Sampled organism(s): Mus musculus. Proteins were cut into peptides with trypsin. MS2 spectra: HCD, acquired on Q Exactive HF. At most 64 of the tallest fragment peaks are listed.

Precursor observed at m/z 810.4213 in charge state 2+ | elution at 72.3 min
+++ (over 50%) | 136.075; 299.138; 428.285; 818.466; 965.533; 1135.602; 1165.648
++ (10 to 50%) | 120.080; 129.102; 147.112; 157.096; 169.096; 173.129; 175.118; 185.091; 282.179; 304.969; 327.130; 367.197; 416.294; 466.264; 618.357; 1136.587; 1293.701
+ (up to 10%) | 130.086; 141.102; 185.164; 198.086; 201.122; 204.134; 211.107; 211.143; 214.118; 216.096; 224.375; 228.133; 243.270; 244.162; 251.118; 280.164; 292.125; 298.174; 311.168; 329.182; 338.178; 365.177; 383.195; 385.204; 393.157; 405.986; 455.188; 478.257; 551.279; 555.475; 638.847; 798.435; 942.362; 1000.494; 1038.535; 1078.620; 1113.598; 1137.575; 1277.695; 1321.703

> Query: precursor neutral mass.
In daltons, 1618.828, from (m/z − 1.00728) × 2.

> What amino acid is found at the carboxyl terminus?
Arginine, symbol R.

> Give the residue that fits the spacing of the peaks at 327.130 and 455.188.
Delta = 128.058; match: glutamine (Q) (residue mass 128.059).

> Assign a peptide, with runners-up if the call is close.
YYQSLFSLSDLKR, 99%

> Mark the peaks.
mz,ion
120.080,F immonium
136.075,Y immonium
173.129,internal SL-CO
175.118,y1
198.086,internal QS-H2O
201.122,internal SL
216.096,internal QS
292.125,internal YQ
299.138,a2
311.168,internal QSL-H2O
327.130,b2
329.182,internal QSL
416.294,y3
455.188,b3
618.357,y5
638.847,y11-NH3++
818.466,y7
965.533,y8
1078.620,y9
1165.648,y10
1293.701,y11

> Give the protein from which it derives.
Ribosomal oxygenase 2 (Riox2, Q8CD15), residues 76 to 88.

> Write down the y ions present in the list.
y1, y3, y5, y7, y8, y9, y10 and y11.

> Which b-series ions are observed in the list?
b2 and b3.